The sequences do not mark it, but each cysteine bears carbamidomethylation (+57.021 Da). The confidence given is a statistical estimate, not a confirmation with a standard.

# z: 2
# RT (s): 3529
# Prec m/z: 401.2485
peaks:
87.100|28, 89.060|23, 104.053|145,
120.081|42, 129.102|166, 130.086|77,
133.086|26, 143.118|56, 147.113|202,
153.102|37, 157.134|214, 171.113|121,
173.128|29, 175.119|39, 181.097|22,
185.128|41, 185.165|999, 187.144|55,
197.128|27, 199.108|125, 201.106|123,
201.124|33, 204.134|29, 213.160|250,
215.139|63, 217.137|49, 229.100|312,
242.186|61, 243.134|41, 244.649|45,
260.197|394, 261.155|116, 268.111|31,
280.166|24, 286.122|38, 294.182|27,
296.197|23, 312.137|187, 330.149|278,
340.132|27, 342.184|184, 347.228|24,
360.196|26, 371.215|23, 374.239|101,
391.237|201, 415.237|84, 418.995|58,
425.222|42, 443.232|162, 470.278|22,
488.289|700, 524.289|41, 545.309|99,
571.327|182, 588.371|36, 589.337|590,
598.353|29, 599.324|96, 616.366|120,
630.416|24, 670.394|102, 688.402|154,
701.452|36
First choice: LVTPMLK
Probability correct: 99%
Molecular formula: C37H68N8O9S | Monoisotopic mass: 800.4830 Da | Mass error: -0.7 ppm | Bond coverage: 6 of 6 | Order not fixed by the main ion series: none
Assigned peaks: 104.053 [immonium M], 129.102 [y1-H2O], 130.086 [y1-NH3], 147.113 [y1], 171.113 [int(TP-CO)], 173.128 [int(VT-CO)], 181.097 [int(TP-H2O)], 185.165 [a2], 199.108 [int(TP)], 201.106 [int(PM-CO)], 201.124 [int(VT)], 213.160 [b2], 229.100 [int(PM)], 242.186 [y2-H2O], 244.649 [y4(2+)], 260.197 [y2], 296.197 [b3-H2O], 312.137 [int(TPM-H2O)], 330.149 [int(TPM)], 342.184 [int(PML)], 391.237 [y3], 443.232 [int(TPML)], 470.278 [y4-H2O], 488.289 [y4], 524.289 [b5-H2O], 571.327 [y5-H2O], 589.337 [y5], 670.394 [y6-H2O], 688.402 [y6]

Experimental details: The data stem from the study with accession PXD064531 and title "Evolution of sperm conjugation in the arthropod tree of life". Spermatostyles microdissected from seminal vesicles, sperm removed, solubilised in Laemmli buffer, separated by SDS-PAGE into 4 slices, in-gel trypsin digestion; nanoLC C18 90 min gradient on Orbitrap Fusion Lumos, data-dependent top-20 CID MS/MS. Experimental condition: organism: Cuerna striata; material: spermatostyles (pooled from several males); extract: SDS-PAGE gel slice, in-gel tryptic digest; fraction: gel slice 2. Protein digestion was performed with trypsin. The mass spectrometer used for acquisition was Orbitrap Fusion Lumos.